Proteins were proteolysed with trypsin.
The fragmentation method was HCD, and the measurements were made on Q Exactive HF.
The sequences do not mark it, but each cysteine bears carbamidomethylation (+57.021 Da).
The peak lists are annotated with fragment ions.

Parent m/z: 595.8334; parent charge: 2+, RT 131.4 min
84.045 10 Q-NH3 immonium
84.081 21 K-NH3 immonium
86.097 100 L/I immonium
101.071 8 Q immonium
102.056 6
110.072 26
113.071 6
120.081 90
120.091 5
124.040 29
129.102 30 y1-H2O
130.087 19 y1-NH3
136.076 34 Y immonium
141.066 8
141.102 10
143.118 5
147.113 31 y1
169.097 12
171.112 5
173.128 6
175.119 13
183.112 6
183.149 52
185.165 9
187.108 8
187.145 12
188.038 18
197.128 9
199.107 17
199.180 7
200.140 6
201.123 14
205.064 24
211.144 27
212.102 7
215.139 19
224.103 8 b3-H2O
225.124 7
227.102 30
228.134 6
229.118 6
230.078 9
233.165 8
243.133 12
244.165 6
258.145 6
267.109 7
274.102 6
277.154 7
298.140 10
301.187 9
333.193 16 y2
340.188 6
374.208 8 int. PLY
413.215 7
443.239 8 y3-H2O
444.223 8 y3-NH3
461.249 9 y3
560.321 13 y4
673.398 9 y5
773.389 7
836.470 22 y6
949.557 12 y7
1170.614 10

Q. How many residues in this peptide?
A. Residue count: 10.

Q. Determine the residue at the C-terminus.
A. Lysine, symbol K.

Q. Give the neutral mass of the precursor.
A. 1189.652 Da, which is the difference m/z − 1.00728 multiplied by 2.

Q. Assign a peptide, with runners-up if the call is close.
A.
  GSPLYLVQWK, almost certain

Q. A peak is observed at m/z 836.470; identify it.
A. For m/z 836.470, the assignment is y6: the last 6 residues (YLVQWK), charge 1+.

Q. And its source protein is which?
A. Chromo domain-containing protein cec-4 (cec-4, Q19972, Caenorhabditis elegans), residues 100 to 109.